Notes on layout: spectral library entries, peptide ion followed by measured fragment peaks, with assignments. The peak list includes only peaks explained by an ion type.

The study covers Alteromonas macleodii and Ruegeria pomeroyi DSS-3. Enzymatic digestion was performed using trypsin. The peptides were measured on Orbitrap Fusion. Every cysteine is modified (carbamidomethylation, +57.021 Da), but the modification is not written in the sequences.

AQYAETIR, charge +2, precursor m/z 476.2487
    158.092 [3] (y1-NH3+)
    172.108 [4] (a2+)
    175.119 [18] (y1+)
    183.076 [35] (b2-NH3+)
    187.144 [4] (internal-TI-CO)
    200.103 [45] (b2+)
    201.087 [3] (internal-AE)
    207.113 [6] (internal-YA-CO)
    215.139 [3] (internal-TI)
    235.108 [6] (internal-YA)
    271.176 [5] (y2-NH3+)
    288.203 [4] (y2+)
    302.135 [3] (internal-AET)
    363.165 [3] (b3+)
    372.224 [4] (y3-NH3+)
    389.250 [18] (y3+)
    431.724 [8] (y7-H2O++)
    465.197 [3] (internal-YAET)
    500.282 [4] (y4-H2O+)
    518.293 [17] (y4+)
    589.330 [41] (y5+)
    752.393 [100] (y6+)
    863.424 [15] (y7-NH3+)
Estimated probability: 99%

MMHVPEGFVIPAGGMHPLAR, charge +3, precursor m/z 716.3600
    169.097 [5] (internal-PA)
    175.119 [8] (y1+)
    185.128 [5] (internal-LA)
    209.139 [7] (internal-HV-CO)
    227.102 [7] (internal-PE)
    237.134 [7] (internal-HV)
    284.123 [8] (internal-PEG)
    382.136 [7] (b3-H2O+)
    400.147 [59] (b3+)
    419.720 [5] (y8++)
    431.192 [12] (internal-PEGF)
    455.240 [6] (y9++)
    456.293 [20] (y4+)
    471.220 [9] (a4+)
    499.215 [29] (b4+)
    503.766 [28] (y10++)
    530.260 [15] (internal-PEGFV)
    551.239 [7] (internal-PAGGMH)
    593.352 [8] (y5+)
    643.344 [6] (internal-PEGFVI)
    781.414 [4] (y7+)
    838.434 [16] (y8+)
    909.472 [14] (y9+)
    929.399 [21] (b8+)
    989.501 [6] (y10-NH3+)
    1006.524 [100] (y10+)
    1028.468 [15] (b9+)
    1119.608 [11] (y11+)
    1141.552 [4] (b10+)
Estimated probability: 99%